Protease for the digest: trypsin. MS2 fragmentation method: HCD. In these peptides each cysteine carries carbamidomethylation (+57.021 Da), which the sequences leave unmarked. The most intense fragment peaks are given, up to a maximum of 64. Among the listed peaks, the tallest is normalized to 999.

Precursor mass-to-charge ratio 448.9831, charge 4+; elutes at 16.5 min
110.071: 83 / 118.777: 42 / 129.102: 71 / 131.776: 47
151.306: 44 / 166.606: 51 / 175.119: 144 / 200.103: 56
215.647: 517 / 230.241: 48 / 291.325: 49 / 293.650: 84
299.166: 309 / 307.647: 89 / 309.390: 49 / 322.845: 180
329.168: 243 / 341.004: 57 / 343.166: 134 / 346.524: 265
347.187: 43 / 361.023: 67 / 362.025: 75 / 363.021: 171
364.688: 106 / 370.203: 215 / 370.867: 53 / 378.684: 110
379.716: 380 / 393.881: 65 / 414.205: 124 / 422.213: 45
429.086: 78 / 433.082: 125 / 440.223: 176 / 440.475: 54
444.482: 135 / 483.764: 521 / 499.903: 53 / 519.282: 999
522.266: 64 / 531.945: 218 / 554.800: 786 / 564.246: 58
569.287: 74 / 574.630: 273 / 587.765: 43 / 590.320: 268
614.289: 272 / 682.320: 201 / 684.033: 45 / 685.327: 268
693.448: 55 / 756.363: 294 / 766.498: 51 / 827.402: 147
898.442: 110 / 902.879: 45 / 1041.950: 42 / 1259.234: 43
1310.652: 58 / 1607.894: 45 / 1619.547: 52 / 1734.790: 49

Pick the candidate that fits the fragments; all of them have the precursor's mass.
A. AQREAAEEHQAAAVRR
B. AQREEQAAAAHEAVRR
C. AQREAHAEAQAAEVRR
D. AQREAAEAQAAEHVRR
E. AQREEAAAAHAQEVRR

Option: E; peptide: AQREEAAAAHAQEVRR. Matched ions (b and y): 10 for A, 10 for B, 6 for C, 14 for D and 25 for E.

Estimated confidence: 99%
Ion assignments: y9++ = 519.282 | y10++ = 554.800 | y8++ = 483.764 | y3++ = 215.647 | y6++ = 379.716 | y7+++ = 299.166 | b7 = 756.363 | y15+++ = 574.630 | b5 = 614.289 | y11++ = 590.320 | b6 = 685.327 | y9+++ = 346.524 | y14+++ = 531.945 | y10+++ = 370.203 | b13++ = 682.320 | y8+++ = 322.845 | b8 = 827.402 | y1 = 175.119 | prec-H2O++++ = 444.482 | b6++ = 343.166 | b8++ = 414.205 | b7++ = 378.684 | b9 = 898.442 | b5++ = 307.647 | immonium H = 110.071 | y11+++ = 393.881 | b2 = 200.103